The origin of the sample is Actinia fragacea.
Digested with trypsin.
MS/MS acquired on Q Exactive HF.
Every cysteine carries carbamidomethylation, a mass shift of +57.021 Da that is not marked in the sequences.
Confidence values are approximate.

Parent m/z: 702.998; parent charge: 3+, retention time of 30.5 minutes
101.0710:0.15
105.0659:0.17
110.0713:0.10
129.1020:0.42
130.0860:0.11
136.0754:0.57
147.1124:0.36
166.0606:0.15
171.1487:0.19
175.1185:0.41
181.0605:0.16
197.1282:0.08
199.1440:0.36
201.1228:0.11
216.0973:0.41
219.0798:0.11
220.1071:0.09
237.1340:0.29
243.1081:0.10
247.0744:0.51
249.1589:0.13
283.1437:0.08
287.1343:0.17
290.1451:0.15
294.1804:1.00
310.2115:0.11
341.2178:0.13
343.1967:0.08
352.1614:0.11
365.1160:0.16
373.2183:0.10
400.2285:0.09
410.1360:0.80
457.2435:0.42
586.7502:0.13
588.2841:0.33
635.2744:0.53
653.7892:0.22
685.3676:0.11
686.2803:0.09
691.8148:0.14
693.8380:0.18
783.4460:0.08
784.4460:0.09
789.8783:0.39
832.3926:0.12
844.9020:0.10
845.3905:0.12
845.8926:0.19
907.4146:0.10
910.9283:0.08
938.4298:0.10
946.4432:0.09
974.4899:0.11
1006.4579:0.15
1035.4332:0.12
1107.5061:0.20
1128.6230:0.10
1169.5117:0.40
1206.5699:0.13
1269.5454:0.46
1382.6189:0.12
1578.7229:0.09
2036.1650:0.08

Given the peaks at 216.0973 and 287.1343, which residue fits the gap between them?
Between the peaks lies a gap of 71.0370, matching alanine (A), for which the residue mass is 71.0371.

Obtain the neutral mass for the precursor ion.
M = (m/z − 1.00728) × 3 = 2105.972 Da.

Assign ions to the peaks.
  101.0710 imm(Q)
  110.0713 imm(H)
  175.1185 y1
  216.0973 b2
  287.1343 b3
  310.2115 internal-PVL
  400.2285 y3
  586.7502 y9 2+
  635.2744 y10 2+
  691.8148 y11 2+
  789.8783 y13 2+
  844.9020 y14-H2O 2+
  910.9283 y15 2+
  946.4432 y16 2+
  1035.4332 y8
  1269.5454 y10
  1382.6189 y11
  1578.7229 b14

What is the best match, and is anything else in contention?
{"SQANQPVLPHCVSCEQPR": "confident, 99%"}
Likely co-fragmented peptide: VVVTSSCGIEPTR/2 at m/z 702.86, with b2 199.1440, y3 373.2183, y7 832.3926, y9 1006.4579, y10 1107.5061, y11 1206.5699